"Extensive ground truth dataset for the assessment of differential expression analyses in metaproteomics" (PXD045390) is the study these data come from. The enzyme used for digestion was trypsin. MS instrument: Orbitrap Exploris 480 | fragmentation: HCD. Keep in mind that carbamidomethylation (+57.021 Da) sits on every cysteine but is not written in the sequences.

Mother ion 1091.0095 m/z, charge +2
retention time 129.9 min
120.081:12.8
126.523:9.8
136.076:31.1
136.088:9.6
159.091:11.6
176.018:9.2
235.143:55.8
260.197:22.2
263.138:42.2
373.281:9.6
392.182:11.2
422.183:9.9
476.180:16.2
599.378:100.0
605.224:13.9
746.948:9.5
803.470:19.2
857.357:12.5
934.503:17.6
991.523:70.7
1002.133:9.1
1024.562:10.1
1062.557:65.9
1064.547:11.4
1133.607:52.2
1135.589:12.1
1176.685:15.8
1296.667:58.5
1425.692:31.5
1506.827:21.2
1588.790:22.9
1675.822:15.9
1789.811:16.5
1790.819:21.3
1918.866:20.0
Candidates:
* YVEGGSYEYAAGMGFPELIK, near certain
Modified residues: none
Chemical formula: C101H145N21O31S
Calculated mass: 2180.0136 Da
Explained intensity: 79%
Cleavages seen: 14 of 19
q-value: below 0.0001
Neutral mass: 2180.004 Da
Order not fixed by the main ion series: Y1-V2, G14-F15, P16-E17, I19-K20
Peak identities: Imm-F at 120.081; Imm-Y at 136.076; a2 at 235.143; y2 at 260.197; b2 at 263.138; y3 at 373.281; b3 at 392.182; y5 at 599.378; y7 at 803.470; y8 at 934.503; y9 at 991.523; y10 at 1062.557; y11 at 1133.607; y12 at 1296.667; y13 at 1425.692; y14 at 1588.790; y15 at 1675.822; y17 at 1789.811; y17 isotope at 1790.819; y18 at 1918.866